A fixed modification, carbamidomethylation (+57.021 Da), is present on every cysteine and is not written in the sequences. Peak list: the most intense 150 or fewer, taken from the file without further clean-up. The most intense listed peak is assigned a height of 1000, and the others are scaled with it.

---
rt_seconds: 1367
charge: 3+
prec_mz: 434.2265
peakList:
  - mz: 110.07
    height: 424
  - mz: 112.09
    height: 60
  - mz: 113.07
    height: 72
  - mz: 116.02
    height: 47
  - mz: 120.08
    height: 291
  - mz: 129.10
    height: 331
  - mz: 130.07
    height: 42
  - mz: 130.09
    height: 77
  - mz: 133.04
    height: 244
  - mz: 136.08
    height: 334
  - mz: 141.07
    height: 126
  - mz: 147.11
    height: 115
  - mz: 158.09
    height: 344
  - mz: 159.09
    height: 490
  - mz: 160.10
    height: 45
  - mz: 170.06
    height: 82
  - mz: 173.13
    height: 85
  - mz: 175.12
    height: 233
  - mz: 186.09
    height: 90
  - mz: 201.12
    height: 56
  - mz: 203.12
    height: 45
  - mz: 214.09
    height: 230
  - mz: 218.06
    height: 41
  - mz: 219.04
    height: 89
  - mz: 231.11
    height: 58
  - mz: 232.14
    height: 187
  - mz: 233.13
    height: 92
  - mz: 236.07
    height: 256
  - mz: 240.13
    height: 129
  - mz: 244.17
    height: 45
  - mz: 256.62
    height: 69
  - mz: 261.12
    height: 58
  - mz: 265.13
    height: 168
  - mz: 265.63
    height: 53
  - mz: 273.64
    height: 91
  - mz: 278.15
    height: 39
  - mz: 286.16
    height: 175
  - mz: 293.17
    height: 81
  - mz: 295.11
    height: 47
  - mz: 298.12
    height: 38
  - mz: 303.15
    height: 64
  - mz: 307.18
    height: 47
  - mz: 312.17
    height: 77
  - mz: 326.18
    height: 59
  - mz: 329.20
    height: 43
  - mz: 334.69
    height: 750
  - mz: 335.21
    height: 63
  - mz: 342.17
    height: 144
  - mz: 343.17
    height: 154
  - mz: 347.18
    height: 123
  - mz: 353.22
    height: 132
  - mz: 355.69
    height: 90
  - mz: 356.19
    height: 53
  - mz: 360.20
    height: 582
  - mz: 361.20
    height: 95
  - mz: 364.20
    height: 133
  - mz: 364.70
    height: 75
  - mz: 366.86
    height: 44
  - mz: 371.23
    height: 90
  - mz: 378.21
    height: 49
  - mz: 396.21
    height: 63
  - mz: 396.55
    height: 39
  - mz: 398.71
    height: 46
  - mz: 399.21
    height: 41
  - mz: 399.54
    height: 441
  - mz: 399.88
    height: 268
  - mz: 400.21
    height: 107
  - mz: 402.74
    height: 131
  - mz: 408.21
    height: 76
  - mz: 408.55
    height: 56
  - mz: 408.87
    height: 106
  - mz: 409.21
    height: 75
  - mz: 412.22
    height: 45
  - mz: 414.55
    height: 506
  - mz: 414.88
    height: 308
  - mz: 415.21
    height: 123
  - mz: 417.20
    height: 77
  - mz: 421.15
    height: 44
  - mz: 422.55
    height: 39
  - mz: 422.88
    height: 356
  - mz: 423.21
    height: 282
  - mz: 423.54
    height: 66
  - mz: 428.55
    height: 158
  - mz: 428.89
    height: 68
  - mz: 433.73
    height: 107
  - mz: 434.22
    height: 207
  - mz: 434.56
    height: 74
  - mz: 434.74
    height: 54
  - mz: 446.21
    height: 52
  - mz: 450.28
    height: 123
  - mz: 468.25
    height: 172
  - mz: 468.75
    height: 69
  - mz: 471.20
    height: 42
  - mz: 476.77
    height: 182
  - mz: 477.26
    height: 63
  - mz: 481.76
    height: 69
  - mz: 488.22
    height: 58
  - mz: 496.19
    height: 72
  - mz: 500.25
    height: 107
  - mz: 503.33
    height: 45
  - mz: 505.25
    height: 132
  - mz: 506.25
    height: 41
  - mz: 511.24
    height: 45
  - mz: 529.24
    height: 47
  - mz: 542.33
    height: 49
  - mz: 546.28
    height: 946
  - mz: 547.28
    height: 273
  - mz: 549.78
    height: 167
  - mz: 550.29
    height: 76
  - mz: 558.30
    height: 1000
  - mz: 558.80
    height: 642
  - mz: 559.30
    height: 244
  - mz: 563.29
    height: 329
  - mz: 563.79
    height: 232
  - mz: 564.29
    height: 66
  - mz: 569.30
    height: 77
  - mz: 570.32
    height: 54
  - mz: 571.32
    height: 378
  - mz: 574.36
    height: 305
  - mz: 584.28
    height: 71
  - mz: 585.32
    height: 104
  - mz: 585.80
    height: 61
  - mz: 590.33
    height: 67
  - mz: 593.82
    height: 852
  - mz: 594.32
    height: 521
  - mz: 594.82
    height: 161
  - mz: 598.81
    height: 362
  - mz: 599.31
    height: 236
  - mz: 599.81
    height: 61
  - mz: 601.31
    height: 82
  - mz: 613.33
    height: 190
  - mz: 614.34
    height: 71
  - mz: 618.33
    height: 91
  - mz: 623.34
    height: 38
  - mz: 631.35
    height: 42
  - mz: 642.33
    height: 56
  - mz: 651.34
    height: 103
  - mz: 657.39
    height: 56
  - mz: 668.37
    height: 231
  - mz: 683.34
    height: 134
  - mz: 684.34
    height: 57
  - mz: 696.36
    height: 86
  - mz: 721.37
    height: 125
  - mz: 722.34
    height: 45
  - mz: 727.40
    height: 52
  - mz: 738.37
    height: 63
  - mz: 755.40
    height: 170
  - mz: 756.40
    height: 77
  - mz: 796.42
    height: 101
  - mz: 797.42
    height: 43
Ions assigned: y1 (175.12), y2 (232.14), y3 (360.20), y4 (546.28), y4²⁺ (273.64), y5 (683.34), y5²⁺ (342.17), y6 (796.42), y6²⁺ (398.71), y7²⁺ (476.77), y8²⁺ (558.30), y9²⁺ (593.82), y9³⁺ (396.21), b2 (186.09), b4 (505.25), b5 (618.33), b6 (755.40), b6²⁺ (378.21), y3-NH3 (343.17), y4-NH3²⁺ (265.13), y7-NH3²⁺ (468.25), y8-NH3²⁺ (549.78), b4-NH3 (488.22), b5-NH3 (601.31), b6-NH3 (738.37), a2 (158.09), a6 (727.40), precursor-NH3³⁺ (428.55), precursor³⁺ (434.22), int YRLH (570.32), immonium H (110.07), immonium R-NH3 (112.09), immonium Y (136.08), immonium W (159.09), immonium W+i (160.10), y4-NH3²⁺+i (265.63), y3+i (361.20), y9³⁺+i (396.55), y6²⁺+i (399.21), precursor-NH3³⁺+i (428.89), precursor³⁺+i (434.56), y7-NH3²⁺+i (468.75), y7²⁺+i (477.26), y4+i (547.28), y8-NH3²⁺+i (550.29), y8²⁺+i (558.80), y8²⁺+2i (559.30), y9²⁺+i (594.32), y9²⁺+2i (594.82), y5+i (684.34), b6+i (756.40), y6+i (797.42)
Peptide: NAYRLHWQGR (99%)
Modifications: none
Chemical formula: C58H85N21O14
Calculated monoisotopic mass: 1299.6585 Da
Precursor error: -0.6 ppm
Backbone bonds with an ion: 9 of 9
Precursor neutral mass: 1299.658 Da
Order not shown by the fragments: none

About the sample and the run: The sample: run type: standard. Acquired with HCD fragmentation. Sample: chemically synthesised peptides.